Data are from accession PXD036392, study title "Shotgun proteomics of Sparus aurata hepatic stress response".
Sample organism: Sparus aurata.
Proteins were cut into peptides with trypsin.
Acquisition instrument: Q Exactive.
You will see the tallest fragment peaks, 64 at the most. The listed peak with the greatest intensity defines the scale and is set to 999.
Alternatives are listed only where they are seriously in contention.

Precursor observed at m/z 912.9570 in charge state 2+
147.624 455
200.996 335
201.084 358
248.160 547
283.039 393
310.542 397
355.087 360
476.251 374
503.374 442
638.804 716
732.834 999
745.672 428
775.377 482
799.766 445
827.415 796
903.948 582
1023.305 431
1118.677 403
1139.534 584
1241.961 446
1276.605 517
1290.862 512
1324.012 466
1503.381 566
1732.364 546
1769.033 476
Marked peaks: 732.834 -> b13++ | 827.415 -> b7 | 638.804 -> b11++ | 903.948 -> precursor-H2O++ | 248.160 -> y2 | 1276.605 -> b11
ID: SIRDFAHSSFQMGLTK
Certainty: very likely
Elemental formula: C80H125N23O24S | Monoisotopic mass: 1823.8989 Da | Share of listed intensity explained: 32% | Bond coverage: 4 of 15 | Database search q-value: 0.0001 | Residues the ladder does not order: S1-H7, S8-Q11, M12-G13, T15-K16